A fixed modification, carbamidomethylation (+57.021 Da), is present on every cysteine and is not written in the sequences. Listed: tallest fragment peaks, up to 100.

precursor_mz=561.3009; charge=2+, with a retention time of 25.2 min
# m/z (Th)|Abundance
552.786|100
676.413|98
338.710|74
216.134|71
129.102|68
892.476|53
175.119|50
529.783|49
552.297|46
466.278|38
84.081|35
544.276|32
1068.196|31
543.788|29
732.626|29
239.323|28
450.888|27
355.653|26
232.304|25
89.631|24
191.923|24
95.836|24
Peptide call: QTTDPIYKR
How sure: very high
Calculated monoisotopic mass: 1120.5877 Da
Mass error: -0.4 ppm
Matched intensity: 45%
Bond coverage: 3 of 8
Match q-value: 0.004
Source protein: histidine kinase (BATR1942_18290, A0ABN3ZF03)
Taxon: Bacillus atrophaeus
Precursor neutral mass: 1120.587 Da
Peak labels:
552.786 → precursor-NH3++
676.413 → y(5)
338.710 → y(5)++
175.119 → y(1)
552.297 → precursor-H2O++
466.278 → y(3)
84.081 → imm. K-NH3

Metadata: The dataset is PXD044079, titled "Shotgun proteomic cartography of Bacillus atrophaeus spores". Sample species: Bacillus atrophaeus ATCC 9372. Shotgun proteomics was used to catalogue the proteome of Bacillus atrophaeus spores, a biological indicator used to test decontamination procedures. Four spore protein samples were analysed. Sample details: strain: ATCC 9372; material: spores; extract: SDS-PAGE single band, trypsin digest. Digested with trypsin. The data come from Q Exactive HF.